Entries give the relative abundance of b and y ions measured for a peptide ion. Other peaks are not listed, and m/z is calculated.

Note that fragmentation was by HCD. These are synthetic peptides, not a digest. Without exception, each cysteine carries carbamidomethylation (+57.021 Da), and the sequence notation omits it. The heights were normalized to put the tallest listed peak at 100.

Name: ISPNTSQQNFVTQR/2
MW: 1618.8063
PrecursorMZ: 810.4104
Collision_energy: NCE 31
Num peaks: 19
175.119 11 y1
201.123 4 b2
303.178 8 y2
404.225 39 y3
503.294 18 y4
513.267 1 b5
650.362 13 y5
661.826 2 y11^2
710.352 100 y12^2
728.357 2 b7
753.868 11 y13^2
764.405 23 y6
892.464 27 y7
1020.522 23 y8
1107.554 35 y9
1117.527 1 b10
1208.602 26 y10
1322.645 12 y11
1419.698 11 y12

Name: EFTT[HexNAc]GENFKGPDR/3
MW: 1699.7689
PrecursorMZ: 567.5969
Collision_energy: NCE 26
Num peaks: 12
175.119 47 y1
277.118 31 b2
378.166 7 b3
387.199 22 y3
417.217 8 y7^2
444.220 100 y4
510.249 87 y9^2
572.315 31 y5
712.836 26 y11^2
719.383 10 y6
833.426 29 y7
962.469 10 y8

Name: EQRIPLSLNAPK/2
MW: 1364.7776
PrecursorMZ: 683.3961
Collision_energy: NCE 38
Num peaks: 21
147.113 24 y1
244.166 100 y2
258.108 2 b2
315.203 14 y3
412.735 6 b7^2
414.210 18 b3
429.246 5 y4
469.277 3 b8^2
526.298 3 b9^2
527.294 12 b4
542.330 4 y5
561.817 3 b10^2
618.875 6 y11^2
629.362 3 y6
737.430 8 b6
824.462 19 b7
839.499 8 y8
937.547 16 b8
952.583 2 y9
1051.589 25 b9
1122.627 19 b10

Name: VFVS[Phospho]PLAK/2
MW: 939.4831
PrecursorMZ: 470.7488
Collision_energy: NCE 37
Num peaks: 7
147.113 88 y1
218.150 73 y2
247.144 38 b2
331.234 11 y3
428.287 100 y4
595.285 12 y5
841.422 8 y7

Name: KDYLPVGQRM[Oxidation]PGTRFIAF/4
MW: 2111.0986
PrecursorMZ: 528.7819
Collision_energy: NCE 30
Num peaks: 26
166.086 100 y1
237.123 16 y2
244.129 13 b2
309.168 8 b5^2
407.193 11 b3
520.277 51 b4
528.271 25 y9^2
529.293 14 b9^2
531.617 4 y14^3
539.284 4 b14^3
588.307 11 b15^3
602.811 4 b10^2
617.329 22 b5
626.001 39 b16^3
649.680 89 b17^3
653.377 2 y5
670.351 6 y11^2
698.861 50 y12^2
716.398 4 b6
748.396 9 y13^2
754.425 3 y6
796.922 5 y14^2
853.464 3 y15^2
901.478 2 b8
908.499 1 y8
938.499 2 b16^2

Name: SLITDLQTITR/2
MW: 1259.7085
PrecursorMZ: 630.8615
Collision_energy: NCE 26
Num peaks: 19
175.119 5 y1
201.123 81 b2
276.167 13 y2
314.207 31 b3
389.251 7 y3
415.255 15 b4
474.261 5 y8^2
490.298 22 y4
530.282 8 b5
530.803 40 y9^2
587.346 1 y10^2
618.357 28 y5
643.366 4 b6
731.441 20 y6
771.425 2 b7
846.468 37 y7
872.472 1 b8
947.516 100 y8
1060.600 32 y9

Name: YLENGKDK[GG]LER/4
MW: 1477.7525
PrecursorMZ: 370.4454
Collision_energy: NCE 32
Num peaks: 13
175.119 85 y1
209.126 5 y3^2
277.155 23 b2
304.162 94 y2
406.197 4 b3
417.246 98 y3
451.756 100 y6^2
480.267 80 y7^2
537.289 38 y8^2
659.383 25 y4
774.410 54 y5
902.505 18 y6
959.527 17 y7

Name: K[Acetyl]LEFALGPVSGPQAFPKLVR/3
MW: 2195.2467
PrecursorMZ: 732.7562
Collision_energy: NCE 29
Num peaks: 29
175.119 9 y1
274.187 2 y2
284.197 32 b2
387.271 2 y3
413.239 27 b3
528.322 10 y9^2
556.832 11 y10^2
560.308 5 b4
600.348 24 y11^2
612.419 21 y5
631.345 12 b5
649.883 2 y12^2
698.409 58 y13^2
726.920 100 y14^2
744.429 7 b6
759.488 14 y6
783.462 54 y15^2
801.451 6 b7
818.980 33 y16^2
830.525 7 y7
892.515 39 y17^2
957.036 41 y18^2
1013.578 7 y19^2
1055.636 16 y9
1112.657 21 y10
1199.690 19 y11
1298.758 2 y12
1395.811 5 y13
1452.832 5 y14

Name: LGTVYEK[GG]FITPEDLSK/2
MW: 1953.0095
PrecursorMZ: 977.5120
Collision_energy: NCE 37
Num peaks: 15
147.113 10 y1
171.113 10 b2
234.145 22 y2
272.160 30 b3
347.229 16 y3
371.229 3 b4
462.256 23 y4
591.298 7 y5
688.351 100 y6
789.399 46 y7
902.483 15 y8
905.473 4 b7
1049.551 22 y9
1291.689 9 y10
1420.732 4 y11

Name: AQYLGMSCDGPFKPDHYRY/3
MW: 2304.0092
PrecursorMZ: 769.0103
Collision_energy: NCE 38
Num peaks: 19
200.103 100 b2
338.182 11 y2
363.166 20 b3
476.250 3 b4
501.246 9 y3
638.305 74 y4
640.315 20 y10^2
753.331 6 y5
777.843 4 y12^2
821.359 7 y13^2
834.363 8 b15^2
850.384 94 y6
971.932 5 y16^2
978.479 12 y7
1125.548 6 y8
1222.600 12 y9
1279.622 26 y10
1394.649 5 y11
1641.711 5 y13

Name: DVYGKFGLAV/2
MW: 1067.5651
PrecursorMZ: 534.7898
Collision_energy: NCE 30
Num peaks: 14
118.086 28 y1
189.123 27 y2
215.103 47 b2
378.166 3 b3
427.742 13 y8^2
435.187 1 b4
506.297 5 y5
634.392 8 y6
691.414 45 y7
710.351 1 b6
767.372 5 b7
854.477 100 y8
880.456 8 b8
951.493 5 b9

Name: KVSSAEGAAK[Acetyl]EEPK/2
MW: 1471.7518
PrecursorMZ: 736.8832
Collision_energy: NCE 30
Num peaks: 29
147.113 4 y1
228.171 20 b2
244.166 64 y2
315.203 9 b3
373.208 6 y3
402.235 4 b4
473.272 9 b5
486.261 3 b10^2
502.251 8 y4
550.783 1 b11^2
602.314 15 b6
623.302 3 y12^2
659.336 3 b7
663.830 1 b13^2
672.356 11 y5
672.836 2 y13^2
730.373 9 b8
743.393 15 y6
801.410 7 b9
814.430 8 y7
871.452 40 y8
971.516 9 b10
1000.495 32 y9
1071.532 20 y10
1100.558 10 b11
1158.564 21 y11
1229.601 40 b12
1245.596 100 y12
1344.664 27 y13

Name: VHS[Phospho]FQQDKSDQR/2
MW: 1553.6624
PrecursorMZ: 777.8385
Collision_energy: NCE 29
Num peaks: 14
175.119 8 y1
237.135 61 b2
303.178 100 y2
505.237 13 y4
633.331 21 y5
659.775 27 y10^2
728.304 12 y11^2
876.417 11 y7
922.345 16 b7
1004.476 13 y8
1050.440 9 b8
1151.544 50 y9
1252.499 23 b10
1318.542 14 y10

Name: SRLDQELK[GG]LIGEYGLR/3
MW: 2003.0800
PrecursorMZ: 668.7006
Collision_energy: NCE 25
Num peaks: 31
175.119 3 y1
244.140 2 b2
345.224 4 y3
357.224 3 b3
365.180 2 b6^2
404.222 3 y7^2
421.722 2 b7^2
460.764 3 y8^2
472.251 6 b4
508.288 8 y4
542.791 31 b8^2
581.833 13 y9^2
599.333 45 b9^2
600.310 9 b5
637.330 10 y5
638.375 5 y10^2
655.875 37 b10^2
684.386 7 b11^2
694.352 100 y6
729.353 19 b6
748.907 5 b12^2
766.925 1 y12^2
807.436 60 y7
830.439 3 b13^2
842.437 44 b7
880.981 2 y14^2
915.491 2 b15^2
920.520 39 y8
1084.575 8 b8
1162.658 6 y9
1197.659 5 b9